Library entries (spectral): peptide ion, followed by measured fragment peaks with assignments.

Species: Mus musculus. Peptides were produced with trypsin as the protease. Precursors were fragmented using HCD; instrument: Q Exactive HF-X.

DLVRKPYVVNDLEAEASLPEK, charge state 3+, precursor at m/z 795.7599
(201.123, 38) a(2), (216.515, 21),
(218.150, 31), (227.103, 16) int(PE),
(229.118, 23) b(2), (319.139, 29),
(373.208, 100) y(3), (404.213, 17),
(472.291, 39), (485.273, 11),
(486.290, 24) y(4), (517.296, 13),
(521.824, 30), (535.820, 12) b(9)++,
(573.326, 19) y(5), (578.751, 18),
(634.793, 15), (640.416, 11),
(644.373, 27) y(6), (650.358, 48) b(11)++,
(714.369, 10), (730.402, 11),
(743.466, 18), (758.357, 10),
(769.368, 12), (771.435, 17) b(13)++,
(771.918, 10), (773.407, 21) y(7),
(774.389, 12), (777.883, 11),
(778.382, 22), (786.401, 31),
(790.060, 16), (790.377, 33),
(790.694, 27), (791.039, 14),
(805.379, 12), (844.443, 55) y(8),
(871.452, 11) b(15)++, (872.486, 13) b(7),
(918.475, 11), (941.483, 14) b(17)-H2O++,
(950.989, 10), (955.484, 13) y(9)-H2O,
(969.457, 13), (971.576, 19) b(8),
(972.549, 11), (973.482, 66) y(9),
(986.501, 14), (1010.575, 16),
(1029.511, 10), (1044.520, 14),
(1046.527, 10), (1070.627, 13) b(9),
(1081.614, 16), (1086.568, 29) y(10),
(1087.557, 14), (1101.525, 14),
(1120.533, 10), (1201.592, 23) y(11),
(1230.630, 13), (1299.669, 11),
(1315.641, 36) y(12), (1414.700, 12) y(13)
Probability correct: 99%

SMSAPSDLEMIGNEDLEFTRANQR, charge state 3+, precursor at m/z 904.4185
(191.085, 22) a(2), (219.080, 18) b(2),
(229.100, 2), (244.164, 1),
(272.104, 1), (282.108, 1) int(PSD-H2O),
(288.101, 29) b(3)-H2O, (300.120, 10) int(PSD),
(302.816, 3), (306.111, 13) b(3),
(331.144, 3), (341.126, 1),
(359.138, 13) b(4)-H2O, (377.150, 2) b(4),
(385.209, 3), (413.204, 5) int(PSDL),
(524.233, 1), (531.801, 3),
(532.302, 3), (542.247, 6) int(PSDLE),
(567.803, 7) y(9)++, (597.287, 1),
(625.310, 3) y(10)++, (673.286, 7) int(PSDLEM),
(689.844, 1) y(11)++, (746.860, 3) y(12)++,
(766.858, 1) y(13)-NH3++, (773.362, 2),
(775.371, 33) y(13)++, (779.038, 17),
(786.371, 3), (802.709, 2),
(803.042, 3), (831.914, 17) y(14)++,
(875.436, 1), (876.442, 2),
(892.456, 1), (897.434, 25) y(15)++,
(952.939, 2) y(16)-H2O++, (953.449, 4) y(16)-NH3++,
(961.958, 21) y(16)++, (1018.498, 22) y(17)++,
(1062.597, 5), (1063.597, 5),
(1076.012, 12) y(18)++, (1086.479, 1),
(1110.526, 1) y(19)-H2O++, (1119.530, 17) y(19)++,
(1121.006, 4), (1124.506, 2),
(1134.599, 6) y(9), (1159.059, 5) y(20)-H2O++,
(1159.545, 12) y(20)-NH3++, (1168.062, 100) y(20)++,
(1169.998, 3), (1201.491, 2),
(1203.575, 10) y(21)++, (1238.082, 1) y(22)-H2O++,
(1238.596, 3), (1239.074, 2),
(1247.072, 28) y(22)++, (1421.720, 2),
(1422.702, 2), (1532.678, 2)
Probability correct: 99%

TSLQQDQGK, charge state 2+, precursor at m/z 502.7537
(70.066, 6), (72.081, 6),
(74.061, 18) a(1), (84.045, 10) imm Q-NH3,
(84.081, 22) imm K-NH3, (86.097, 85) imm L/I,
(91.058, 7), (101.071, 14) imm Q,
(116.071, 12), (129.102, 41) y(1)-H2O,
(130.087, 18) y(1)-NH3, (131.118, 9),
(143.082, 12), (147.113, 32) y(1),
(149.045, 28), (161.092, 58) a(2),
(167.055, 38), (171.076, 11) b(2)-H2O,
(173.129, 25) int(SL-CO), (175.119, 8),
(189.087, 57) b(2), (201.123, 12) int(SL),
(204.134, 21) y(2), (212.140, 7),
(217.379, 7), (221.084, 10),
(239.094, 11), (242.150, 22) int(LQ),
(260.197, 16), (281.051, 27),
(284.160, 31) b(3)-H2O, (299.062, 100),
(314.181, 8) y(3)-H2O, (315.166, 17) y(3)-NH3,
(332.193, 22) y(3), (343.166, 12) y(6)-H2O++,
(344.977, 24), (352.172, 6) y(6)++,
(359.028, 18), (372.147, 8),
(374.216, 8), (400.198, 6) y(7)-NH3++,
(408.716, 9) y(7)++, (415.036, 38),
(424.911, 7), (446.711, 10),
(447.219, 22) y(4), (472.255, 7),
(480.778, 10), (486.930, 64),
(487.266, 35), (487.600, 14),
(496.275, 14), (557.268, 9) y(5)-H2O,
(558.251, 21) y(5)-NH3, (575.279, 40) y(5),
(685.331, 10) y(6)-H2O, (686.312, 28) y(6)-NH3,
(703.336, 28) y(6), (743.367, 7),
(744.372, 15), (816.422, 22) y(7),
(857.454, 8), (903.447, 7) y(8)
Probability correct: 99%

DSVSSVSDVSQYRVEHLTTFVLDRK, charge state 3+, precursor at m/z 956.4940
(203.066, 12) b(2), (244.165, 6),
(256.129, 7), (284.124, 30) b(3)-H2O,
(292.129, 6) int(QY), (302.135, 10) b(3),
(303.177, 10), (303.214, 11) y(2),
(319.140, 7), (371.156, 7) b(4)-H2O,
(389.166, 13) b(4), (440.176, 12),
(458.186, 11) b(5)-H2O, (539.244, 10),
(557.256, 11) b(6)-H2O, (646.355, 6),
(764.443, 12), (856.120, 11),
(856.445, 15), (878.513, 10) y(7),
(888.405, 8) b(16)++, (889.476, 18),
(889.799, 7), (923.955, 6),
(927.466, 21), (928.470, 23),
(929.457, 9), (934.507, 18),
(934.830, 9), (935.150, 6),
(938.473, 6), (945.450, 6),
(950.490, 10) precursor-H2O+++, (951.468, 11),
(979.555, 22) y(8), (982.009, 6),
(996.537, 26) y(16)++, (1018.192, 6),
(1037.536, 6), (1046.073, 23) y(17)++,
(1083.040, 8), (1092.661, 10),
(1103.582, 20) y(18)++, (1104.570, 9),
(1110.071, 6), (1110.578, 14),
(1119.536, 7) b(20)++, (1125.547, 7),
(1138.100, 10) y(19)-H2O++, (1138.571, 10) y(19)-NH3++,
(1139.087, 7), (1147.108, 100) y(19)++,
(1173.593, 11), (1188.553, 8),
(1189.553, 12), (1196.641, 29) y(20)++,
(1219.605, 7), (1229.676, 7),
(1231.652, 9) y(21)-NH3++, (1240.153, 41) y(21)++,
(1274.664, 8) y(22)-H2O++, (1283.656, 78) y(22)++,
(1302.628, 12), (1401.698, 6)
Probability correct: 99%